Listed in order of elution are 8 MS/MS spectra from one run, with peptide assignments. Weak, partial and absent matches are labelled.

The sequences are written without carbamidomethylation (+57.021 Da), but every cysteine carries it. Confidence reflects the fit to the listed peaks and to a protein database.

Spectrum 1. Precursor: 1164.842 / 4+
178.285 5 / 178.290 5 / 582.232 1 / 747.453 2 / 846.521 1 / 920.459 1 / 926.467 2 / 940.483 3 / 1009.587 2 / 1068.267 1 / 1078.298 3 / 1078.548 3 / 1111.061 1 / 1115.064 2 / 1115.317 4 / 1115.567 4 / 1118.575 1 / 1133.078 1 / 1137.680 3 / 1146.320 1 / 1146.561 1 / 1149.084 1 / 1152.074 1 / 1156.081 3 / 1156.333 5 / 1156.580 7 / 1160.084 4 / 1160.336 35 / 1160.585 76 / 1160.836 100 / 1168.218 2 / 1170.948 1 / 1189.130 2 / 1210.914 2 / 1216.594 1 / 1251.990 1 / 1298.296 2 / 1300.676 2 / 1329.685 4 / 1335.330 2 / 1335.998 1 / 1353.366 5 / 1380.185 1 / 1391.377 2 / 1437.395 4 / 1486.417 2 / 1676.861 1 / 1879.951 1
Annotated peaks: 747.453 [y6] | 846.521 [y7] | 1009.587 [y8] | 1137.680 [y9] | 1879.951 [y16] | 940.483 [y16(2+)] | 1189.130 [y20(2+)] | 1391.377 [y36(3+)] | 582.232 [b5-17] | 1380.185 [b24-17(2+)] | 1160.084 [parent-18(4+)] | 1160.336 [parent-17(4+)] | 1160.585 [parent-17(4+) 13C] | 1160.836 [parent-17(4+) 13C2]
Proposed sequence: QAFHDASFMLRPAHQQQVADILRDPEASENDKYVALQFLR picked at isotope +1
How sure: about even

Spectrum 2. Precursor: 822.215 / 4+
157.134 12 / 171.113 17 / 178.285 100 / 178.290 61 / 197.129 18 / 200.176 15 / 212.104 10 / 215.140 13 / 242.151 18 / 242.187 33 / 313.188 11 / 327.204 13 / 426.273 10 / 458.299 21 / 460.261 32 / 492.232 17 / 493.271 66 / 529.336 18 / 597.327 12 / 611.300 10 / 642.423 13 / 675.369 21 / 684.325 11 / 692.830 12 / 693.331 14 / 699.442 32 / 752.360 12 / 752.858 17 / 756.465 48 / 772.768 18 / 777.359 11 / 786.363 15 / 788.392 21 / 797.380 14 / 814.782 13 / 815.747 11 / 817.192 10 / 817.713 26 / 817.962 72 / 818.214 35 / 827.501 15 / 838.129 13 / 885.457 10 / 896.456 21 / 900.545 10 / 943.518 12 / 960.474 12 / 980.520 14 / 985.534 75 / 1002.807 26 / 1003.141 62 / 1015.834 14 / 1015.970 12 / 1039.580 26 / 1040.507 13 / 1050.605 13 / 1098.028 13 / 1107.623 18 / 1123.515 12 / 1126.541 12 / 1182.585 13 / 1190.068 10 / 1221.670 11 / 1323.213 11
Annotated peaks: 458.299 [y4] | 529.336 [y5] | 642.423 [y6] | 699.442 [y7] | 756.465 [y8] | 827.501 [y9] | 171.113 [b2] | 242.151 [b3] | 313.188 [b4] | 426.273 [b5] | 1050.605 [b20(2+)] | 1107.623 [b21(2+)] | 943.518 [b29(3+)] | 242.187 [y2-18] | 1221.670 [b24-17(2+)] | 817.713 [parent-18(4+)] | 817.962 [parent-17(4+)] | 327.204 [int. AAAL] | 818.214 [parent-17(4+) 13C]
Proposed sequence: VAAALGATLLLE(+14.02)HCKPDVIINTGSAGGLAPTLK
How sure: less likely
Also possible: VAAALGATLLLEHCKPD(+14.02)VIINTGSAGGLAPTLK [less likely]
Too few site-determining ions to place the modification firmly.

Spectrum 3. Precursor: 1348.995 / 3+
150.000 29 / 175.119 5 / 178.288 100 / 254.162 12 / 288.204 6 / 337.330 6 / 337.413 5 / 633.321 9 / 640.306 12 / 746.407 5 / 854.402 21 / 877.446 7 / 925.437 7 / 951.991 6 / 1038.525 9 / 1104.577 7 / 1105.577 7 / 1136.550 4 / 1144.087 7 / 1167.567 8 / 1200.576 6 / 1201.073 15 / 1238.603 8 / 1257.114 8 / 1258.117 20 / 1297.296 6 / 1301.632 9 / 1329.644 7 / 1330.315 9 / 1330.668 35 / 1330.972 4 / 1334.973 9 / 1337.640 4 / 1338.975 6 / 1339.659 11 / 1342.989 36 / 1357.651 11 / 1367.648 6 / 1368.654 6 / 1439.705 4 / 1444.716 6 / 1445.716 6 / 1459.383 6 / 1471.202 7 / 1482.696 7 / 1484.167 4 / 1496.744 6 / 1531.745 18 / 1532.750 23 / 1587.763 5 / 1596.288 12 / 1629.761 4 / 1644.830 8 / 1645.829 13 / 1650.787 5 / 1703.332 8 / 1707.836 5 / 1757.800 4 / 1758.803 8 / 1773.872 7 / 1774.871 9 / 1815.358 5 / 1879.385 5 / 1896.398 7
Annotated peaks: 175.119 [y1] | 288.204 [y2] | 633.321 [y5] | 746.407 [y6] | 877.446 [y7] | 1104.577 [y9] | 1330.668 [y11] | 1444.716 [y12] | 1531.745 [y13] | 1644.830 [y14] | 1773.872 [y15] | 1144.087 [y21(2+)] | 1339.659 [y24(2+)] | 1439.705 [y26(2+)] | 1596.288 [y29(2+)] | 1703.332 [y31(2+)] | 1896.398 [y35(2+)] | 254.162 [b2] | 640.306 [b6] | 854.402 [b8] | 925.437 [b9] | 1038.525 [b10] | 1167.567 [b11] | 1238.603 [b12] | 1367.648 [b13] | 1758.803 [b16] | 1136.550 [b22(2+)] | 1201.073 [b23(2+)] | 1471.202 [b28(2+)] | 1879.385 [b35(2+)] | 1587.763 [y29-17(2+)] | 1342.989 [parent-18(3+)] | 1105.577 [y9 13C] | 1368.654 [b13 13C] | 1445.716 [y12 13C] | 1532.750 [y13 13C] | 1645.829 [y14 13C] | 1774.871 [y15 13C]
Proposed sequence: RPPSSDVDAIEAEN(+0.98)FESGGALKEISNPENLMLSEELR
How sure: highly likely
Also possible: RPPSSDVDAIEAENFESGGALKEISNPENLMLSEELR picked at isotope +1 [less likely]
Cleavages seen: 20 of 36

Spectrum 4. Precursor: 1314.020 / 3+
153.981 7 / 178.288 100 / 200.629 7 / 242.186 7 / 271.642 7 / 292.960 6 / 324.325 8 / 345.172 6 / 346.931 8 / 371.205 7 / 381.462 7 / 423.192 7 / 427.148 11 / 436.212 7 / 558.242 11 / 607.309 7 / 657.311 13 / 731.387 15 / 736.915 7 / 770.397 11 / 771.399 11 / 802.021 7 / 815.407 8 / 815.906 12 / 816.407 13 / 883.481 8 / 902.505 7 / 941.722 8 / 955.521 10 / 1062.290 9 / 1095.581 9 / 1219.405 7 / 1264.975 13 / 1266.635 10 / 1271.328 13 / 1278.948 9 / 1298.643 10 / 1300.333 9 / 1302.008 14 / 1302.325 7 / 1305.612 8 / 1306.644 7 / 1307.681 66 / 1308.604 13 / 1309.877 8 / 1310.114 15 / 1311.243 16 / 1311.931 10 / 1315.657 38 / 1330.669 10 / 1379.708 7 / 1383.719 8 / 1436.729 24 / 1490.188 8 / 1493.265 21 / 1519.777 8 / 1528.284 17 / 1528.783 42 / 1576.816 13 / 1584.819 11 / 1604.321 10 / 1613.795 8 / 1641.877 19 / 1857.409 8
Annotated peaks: 371.205 [y3] | 731.387 [y6] | 815.407 [y14(2+)] | 1528.284 [y28(2+)] | 1584.819 [y29(2+)] | 558.242 [b5] | 657.311 [b6] | 770.397 [b7] | 883.481 [b8] | 1383.719 [b26(2+)] | 1604.321 [b30(2+)] | 1519.777 [y28-17(2+)] | 427.148 [b4-18] | 1307.681 [parent-17(3+)] | 771.399 [b7 13C] | 815.906 [y14(2+) 13C] | 816.407 [y14(2+) 13C2] | 1528.783 [y28(2+) 13C]
Proposed sequence: EAEDLVLIALN(+0.98)KPVGIVSTTEDGERDNIVDFVNHSK picked at isotope +2
How sure: about even
Also possible: EAEDLVLIALNKPVGIVSTTEDGERDN(+0.98)IVDFVNHSK picked at isotope +2 [less likely]

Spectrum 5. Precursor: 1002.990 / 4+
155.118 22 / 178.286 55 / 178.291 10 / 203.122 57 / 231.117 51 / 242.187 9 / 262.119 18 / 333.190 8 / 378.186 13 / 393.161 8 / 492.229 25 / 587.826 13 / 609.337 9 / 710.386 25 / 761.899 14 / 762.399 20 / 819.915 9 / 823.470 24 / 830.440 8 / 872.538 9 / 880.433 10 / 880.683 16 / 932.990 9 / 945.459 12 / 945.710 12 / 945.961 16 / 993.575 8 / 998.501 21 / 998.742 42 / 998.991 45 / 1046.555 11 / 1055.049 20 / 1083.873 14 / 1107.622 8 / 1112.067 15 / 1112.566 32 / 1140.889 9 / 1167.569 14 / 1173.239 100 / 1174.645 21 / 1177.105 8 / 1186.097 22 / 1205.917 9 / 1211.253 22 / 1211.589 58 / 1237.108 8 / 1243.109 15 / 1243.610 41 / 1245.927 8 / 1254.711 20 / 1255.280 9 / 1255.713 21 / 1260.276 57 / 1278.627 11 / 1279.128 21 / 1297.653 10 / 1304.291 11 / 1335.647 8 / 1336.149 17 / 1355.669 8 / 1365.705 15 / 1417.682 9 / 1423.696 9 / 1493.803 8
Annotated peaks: 333.190 [y3] | 609.337 [y5] | 710.386 [y6] | 823.470 [y7] | 993.575 [y9] | 1107.622 [y10] | 1365.705 [y12] | 1493.803 [y13] | 932.990 [y16(2+)] | 1046.555 [y18(2+)] | 1112.067 [y19(2+)] | 1297.653 [y22(2+)] | 1423.696 [y24(2+)] | 1140.889 [y30(3+)] | 1173.239 [y31(3+)] | 1211.253 [y32(3+)] | 1260.276 [y33(3+)] | 945.459 [y33(4+)] | 231.117 [b2] | 378.186 [b3] | 492.229 [b4] | 203.122 [a2] | 262.119 [int. FN] | 393.161 [int. MFN] | 945.710 [y33(4+) 13C] | 945.961 [y33(4+) 13C2] | 1112.566 [y19(2+) 13C] | 1211.589 [y32(3+) 13C]
Proposed sequence: VMFNPGDTITSHDGWQMQVE(+14.02)EVKEENGLLTYIGTR
How sure: about even
Also possible: VMFNPGDTITSHDGWQMQVEE(+14.02)VKEENGLLTYIGTR [about even]
Too few site-determining ions to place the modification firmly.

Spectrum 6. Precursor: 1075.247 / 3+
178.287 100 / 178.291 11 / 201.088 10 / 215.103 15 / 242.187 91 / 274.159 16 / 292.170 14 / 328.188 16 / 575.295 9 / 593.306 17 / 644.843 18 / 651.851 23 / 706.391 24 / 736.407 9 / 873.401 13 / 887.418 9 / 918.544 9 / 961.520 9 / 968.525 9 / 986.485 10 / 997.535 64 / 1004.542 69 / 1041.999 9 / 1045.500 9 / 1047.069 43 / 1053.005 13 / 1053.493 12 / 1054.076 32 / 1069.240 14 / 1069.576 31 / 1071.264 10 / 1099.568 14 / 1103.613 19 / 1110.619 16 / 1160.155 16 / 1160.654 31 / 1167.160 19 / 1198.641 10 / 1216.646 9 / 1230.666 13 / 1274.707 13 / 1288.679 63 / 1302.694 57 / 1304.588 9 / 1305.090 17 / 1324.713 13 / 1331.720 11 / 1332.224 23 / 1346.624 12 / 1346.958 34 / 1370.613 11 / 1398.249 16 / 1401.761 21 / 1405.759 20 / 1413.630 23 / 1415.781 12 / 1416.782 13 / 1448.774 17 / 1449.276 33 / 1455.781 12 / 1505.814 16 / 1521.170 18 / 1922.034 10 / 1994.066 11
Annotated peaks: 1302.694 [y12] | 651.851 [y12(2+)] | 1415.781 [y13] | 1004.542 [y19(2+)] | 1054.076 [y20(2+)] | 1110.619 [y21(2+)] | 1167.160 [y22(2+)] | 1331.720 [y25(2+)] | 1455.781 [y27(2+)] | 201.088 [b2] | 1216.646 [b11] | 1922.034 [b18] | 961.520 [b18(2+)] | 873.401 [b8-18] | 986.485 [b9-18] | 1099.568 [b10-18] | 1198.641 [b11-18] | 1069.240 [parent-18(3+)] | 1069.576 [parent-17(3+)] | 328.188 [int. DVL] | 593.306 [int. PAHSTV] | 1332.224 [y25(2+) 13C] | 1416.782 [y13 13C]
Proposed sequence: EALTFDDVLLVPAHSTVLPNTAD(+14.02)LSTQLTK
How sure: less likely
Also possible: E(+14.02)ALTFDDVLLVPAHSTVLPNTADLSTQLTK [less likely]
Too few site-determining ions to place the modification firmly.

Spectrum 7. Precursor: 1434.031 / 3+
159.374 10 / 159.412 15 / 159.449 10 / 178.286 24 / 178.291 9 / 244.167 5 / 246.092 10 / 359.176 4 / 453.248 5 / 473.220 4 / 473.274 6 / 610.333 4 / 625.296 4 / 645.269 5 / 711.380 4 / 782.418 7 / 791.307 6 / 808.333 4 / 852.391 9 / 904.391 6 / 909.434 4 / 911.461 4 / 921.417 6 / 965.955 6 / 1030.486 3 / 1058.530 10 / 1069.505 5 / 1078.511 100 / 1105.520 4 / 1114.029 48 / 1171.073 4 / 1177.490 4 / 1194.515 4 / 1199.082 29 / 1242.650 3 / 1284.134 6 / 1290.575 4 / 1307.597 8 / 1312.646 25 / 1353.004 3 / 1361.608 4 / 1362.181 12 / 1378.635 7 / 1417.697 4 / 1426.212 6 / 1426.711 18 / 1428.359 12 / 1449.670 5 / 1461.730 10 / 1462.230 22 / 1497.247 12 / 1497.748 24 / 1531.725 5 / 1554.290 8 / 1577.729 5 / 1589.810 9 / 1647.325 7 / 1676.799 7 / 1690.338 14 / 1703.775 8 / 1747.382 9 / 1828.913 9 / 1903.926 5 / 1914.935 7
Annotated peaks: 904.391 [y8] | 1531.725 [y14] | 909.434 [y17(2+)] | 965.955 [y18(2+)] | 1647.325 [b31(2+)] | 1449.670 [b14-17]
Proposed sequence: EEVPAADLSDQVPDTESETKILLQGTPVAQMTEDAIDGER picked at isotope +2
How sure: about even

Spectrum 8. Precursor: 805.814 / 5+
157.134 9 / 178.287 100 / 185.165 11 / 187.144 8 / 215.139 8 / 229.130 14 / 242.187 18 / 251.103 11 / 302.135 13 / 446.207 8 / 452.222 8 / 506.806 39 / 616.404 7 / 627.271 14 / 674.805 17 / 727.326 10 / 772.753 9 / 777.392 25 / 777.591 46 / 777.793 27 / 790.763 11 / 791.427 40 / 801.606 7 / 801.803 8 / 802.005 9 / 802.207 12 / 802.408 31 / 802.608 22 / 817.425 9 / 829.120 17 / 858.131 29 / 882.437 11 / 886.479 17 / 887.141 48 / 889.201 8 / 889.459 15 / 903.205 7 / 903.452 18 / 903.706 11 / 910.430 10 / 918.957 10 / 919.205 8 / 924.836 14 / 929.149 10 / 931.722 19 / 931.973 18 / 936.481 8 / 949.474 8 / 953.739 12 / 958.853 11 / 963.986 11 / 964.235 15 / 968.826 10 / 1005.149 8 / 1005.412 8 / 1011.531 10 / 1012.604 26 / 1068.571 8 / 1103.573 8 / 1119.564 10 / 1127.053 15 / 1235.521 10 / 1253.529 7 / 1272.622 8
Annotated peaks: -
Proposed sequence: not identified

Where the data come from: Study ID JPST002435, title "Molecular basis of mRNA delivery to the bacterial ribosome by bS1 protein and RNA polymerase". Organism: Escherichia coli. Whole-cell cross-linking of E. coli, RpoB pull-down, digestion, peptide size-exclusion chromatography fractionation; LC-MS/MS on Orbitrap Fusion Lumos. Sample conditions: fraction: peptide SEC fraction 5. Peptides were generated by digestion with trypsin. Recorded with HCD fragmentation (instrument: Orbitrap Fusion Lumos).